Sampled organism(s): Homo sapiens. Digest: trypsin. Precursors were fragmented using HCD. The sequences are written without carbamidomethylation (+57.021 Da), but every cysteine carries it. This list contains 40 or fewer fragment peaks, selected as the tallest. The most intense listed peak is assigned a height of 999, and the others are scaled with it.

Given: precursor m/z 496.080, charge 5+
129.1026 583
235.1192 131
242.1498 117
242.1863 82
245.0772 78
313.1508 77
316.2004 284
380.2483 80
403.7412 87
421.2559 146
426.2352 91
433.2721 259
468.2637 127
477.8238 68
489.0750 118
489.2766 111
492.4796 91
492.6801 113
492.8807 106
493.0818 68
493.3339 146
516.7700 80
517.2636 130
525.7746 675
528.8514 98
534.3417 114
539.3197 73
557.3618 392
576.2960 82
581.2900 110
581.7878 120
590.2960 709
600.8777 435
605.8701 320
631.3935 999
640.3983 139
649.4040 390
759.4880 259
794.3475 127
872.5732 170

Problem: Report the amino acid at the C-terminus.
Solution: Arginine, written R.

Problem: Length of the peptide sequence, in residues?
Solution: It has 22 residues.

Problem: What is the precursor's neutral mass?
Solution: Computed: 2475.364 Da. Method: (m/z − 1.00728) × 5.

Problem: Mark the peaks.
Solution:
- y3 +VFR, 421.26
- y4 +L, 534.34
- y5 +P, 631.39
- y5²⁺, 316.20
- y6 +K, 759.49
- y6²⁺, 380.25
- y7 +L, 872.57
- y8²⁺ +L, 493.33
- y9²⁺ +A, 528.85
- y10²⁺ +G, 557.36
- y11²⁺ +S, 600.88
- y12²⁺ +P, 649.40
- y12³⁺, 433.27
- b2²⁺ +KK, 129.10
- b7²⁺, 403.74
- b8²⁺ +E, 468.26
- b9²⁺ +D, 525.77
- b10²⁺ +E, 590.30
- y12-H2O²⁺, 640.40
- b9-H2O²⁺, 516.77
- b9-NH3²⁺, 517.26
- b10-H2O²⁺, 581.29
- b10-NH3²⁺, 581.79
- precursor-H2O⁵⁺, 492.48
- precursor-NH3⁵⁺, 492.68
- int. PH, 235.12
- int. GAL, 242.15
- int. LK, 242.19
- int. ED, 245.08
- int. PSGA, 313.15
- int. PSGAL, 426.24
- int. PSGALL, 539.32
- precursor-NH3⁵⁺ isotope, 492.88
- precursor-NH3⁵⁺ 2nd isotope, 493.08

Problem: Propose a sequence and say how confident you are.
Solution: KKPHLMAEDEPSGALLKPLVFR
Conf.: almost certain

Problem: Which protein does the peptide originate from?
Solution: Probable tubulin polyglutamylase TTLL2 (TTLL2, Q9BWV7), residues 69 to 90.

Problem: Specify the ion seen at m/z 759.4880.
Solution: m/z 759.4880 = y6; the last 6 residues (KPLVFR), charge 1+.

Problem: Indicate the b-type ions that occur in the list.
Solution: b2, b7, b8, b9 and b10.

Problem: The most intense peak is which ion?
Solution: The ion observed at m/z 631.3935 is y5. It represents the last 5 residues (PLVFR), charge 1+.